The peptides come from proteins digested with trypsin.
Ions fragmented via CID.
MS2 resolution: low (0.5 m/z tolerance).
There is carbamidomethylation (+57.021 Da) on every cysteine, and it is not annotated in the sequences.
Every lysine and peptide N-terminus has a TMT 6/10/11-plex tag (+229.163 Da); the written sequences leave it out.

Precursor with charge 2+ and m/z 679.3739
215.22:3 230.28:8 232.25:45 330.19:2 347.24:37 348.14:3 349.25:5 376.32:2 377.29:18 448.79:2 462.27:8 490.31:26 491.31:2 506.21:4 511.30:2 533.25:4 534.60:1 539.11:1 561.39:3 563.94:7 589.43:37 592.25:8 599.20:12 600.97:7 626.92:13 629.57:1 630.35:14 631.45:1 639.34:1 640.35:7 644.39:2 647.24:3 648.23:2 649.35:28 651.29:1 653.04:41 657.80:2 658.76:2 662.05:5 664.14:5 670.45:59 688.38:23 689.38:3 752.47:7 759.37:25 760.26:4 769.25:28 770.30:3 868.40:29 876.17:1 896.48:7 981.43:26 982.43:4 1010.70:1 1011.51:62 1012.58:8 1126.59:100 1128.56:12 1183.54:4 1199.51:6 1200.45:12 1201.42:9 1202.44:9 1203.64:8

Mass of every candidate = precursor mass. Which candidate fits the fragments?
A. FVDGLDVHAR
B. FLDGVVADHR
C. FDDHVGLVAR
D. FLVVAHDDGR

Candidate D. Matched ions (b and y): 7 for A, 8 for B, 6 for C and 21 for D.

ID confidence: 0.99
Fragment assignments: y(2)-NH3 at 215.22 | y(2) at 232.25 | y(3) at 347.24 | a(1) at 349.25 | b(1) at 377.29 | b(2) at 490.31 | b(2) isotope at 491.31 | a(3) at 561.39 | b(3) at 589.43 | b(9)^2 at 592.25 | y(5) at 599.20 | b(4) at 688.38 | b(4) isotope at 689.38 | b(5) at 759.37 | b(5) isotope at 760.26 | y(7) at 769.25 | y(7) isotope at 770.30 | y(8) at 868.40 | b(6) at 896.48 | y(9) at 981.43 | y(9) isotope at 982.43 | b(7) at 1011.51 | b(7) isotope at 1012.58 | b(8) at 1126.59 | b(9) at 1183.54